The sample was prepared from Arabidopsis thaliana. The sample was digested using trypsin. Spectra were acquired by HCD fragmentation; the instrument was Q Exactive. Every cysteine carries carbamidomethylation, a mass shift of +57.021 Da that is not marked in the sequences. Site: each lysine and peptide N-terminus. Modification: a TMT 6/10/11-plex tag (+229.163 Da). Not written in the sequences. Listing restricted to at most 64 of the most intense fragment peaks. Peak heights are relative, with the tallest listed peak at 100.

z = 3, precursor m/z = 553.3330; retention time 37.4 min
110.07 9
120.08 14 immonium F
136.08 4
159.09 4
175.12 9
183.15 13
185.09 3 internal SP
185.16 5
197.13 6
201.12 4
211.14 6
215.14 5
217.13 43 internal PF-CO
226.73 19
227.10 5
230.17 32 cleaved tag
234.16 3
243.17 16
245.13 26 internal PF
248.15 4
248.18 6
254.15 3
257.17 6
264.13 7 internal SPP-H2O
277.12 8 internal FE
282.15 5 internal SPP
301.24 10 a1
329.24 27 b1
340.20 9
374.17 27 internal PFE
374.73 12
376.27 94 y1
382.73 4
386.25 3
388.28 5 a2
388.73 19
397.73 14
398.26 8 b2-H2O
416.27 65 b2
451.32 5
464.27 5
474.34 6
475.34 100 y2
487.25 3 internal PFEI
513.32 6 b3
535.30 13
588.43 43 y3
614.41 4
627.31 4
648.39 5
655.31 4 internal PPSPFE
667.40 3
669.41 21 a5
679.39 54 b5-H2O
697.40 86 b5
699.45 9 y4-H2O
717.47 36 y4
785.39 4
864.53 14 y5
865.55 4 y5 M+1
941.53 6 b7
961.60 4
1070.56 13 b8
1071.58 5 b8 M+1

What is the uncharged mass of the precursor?
From (m/z − 1.00728) × 3 we get 1656.977 Da.

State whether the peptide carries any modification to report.
No, there is none to report.

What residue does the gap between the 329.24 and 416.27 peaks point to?
The interval measures 87.03 and matches serine (S), residue mass 87.03.

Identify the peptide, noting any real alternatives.
* VSPPSPFEIVK, very high, 99%